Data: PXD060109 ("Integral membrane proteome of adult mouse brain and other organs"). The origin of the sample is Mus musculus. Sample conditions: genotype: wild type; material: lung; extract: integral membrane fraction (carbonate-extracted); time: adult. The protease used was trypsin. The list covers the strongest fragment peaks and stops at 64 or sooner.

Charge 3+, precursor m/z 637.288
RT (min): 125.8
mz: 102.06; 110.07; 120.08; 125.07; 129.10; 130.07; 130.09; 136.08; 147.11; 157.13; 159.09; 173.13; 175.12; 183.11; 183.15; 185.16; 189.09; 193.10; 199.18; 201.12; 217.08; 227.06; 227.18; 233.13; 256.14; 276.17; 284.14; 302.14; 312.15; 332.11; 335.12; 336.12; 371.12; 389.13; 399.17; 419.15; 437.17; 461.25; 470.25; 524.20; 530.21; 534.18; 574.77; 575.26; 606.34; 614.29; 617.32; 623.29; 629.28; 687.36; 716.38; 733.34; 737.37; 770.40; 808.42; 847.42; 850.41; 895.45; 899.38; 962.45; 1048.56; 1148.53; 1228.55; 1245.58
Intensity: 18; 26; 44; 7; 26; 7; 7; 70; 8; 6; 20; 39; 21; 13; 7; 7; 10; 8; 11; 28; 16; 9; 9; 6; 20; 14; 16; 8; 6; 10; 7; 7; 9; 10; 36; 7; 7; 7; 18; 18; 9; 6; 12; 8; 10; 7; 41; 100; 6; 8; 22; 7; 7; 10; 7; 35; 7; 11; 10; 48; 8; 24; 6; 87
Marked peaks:
y1 175.12
y2 276.17
y3 470.25
y4 617.32
y5 716.38
y6 847.42
y7 962.45
y8 1148.53
y8²⁺ 574.77
y9 1245.58
y9²⁺ 623.29
y11²⁺ 733.34
b2 201.12
y9-NH3 1228.55
y9-H2O²⁺ 614.29
b2-H2O 183.11
b3-H2O 312.15
a2 173.13
int. SE-CO 189.09
int. SE 217.08
int. PW-CO 256.14
int. PW 284.14
int. SED 332.11
int. DGY 336.12
int. SEDG 389.13
int. PWD 399.17
int. PWDM 530.21
int. PWDMV 629.28
imm. E 102.06
imm. H 110.07
imm. F 120.08
imm. Y 136.08
imm. W 159.09
Best candidate: ISEDGYPWDMVFH(cam)TR [fairly high]
PTMs: carbamidomethylation on H13
Calculated monoisotopic mass: 1908.8465 Da
Explained intensity: 75%
Bond coverage: 11 of 14
From protein: Dimethylaniline monooxygenase [N-oxide-forming] 2 (Fmo2, Q8K2I3)
Position in protein: 224-238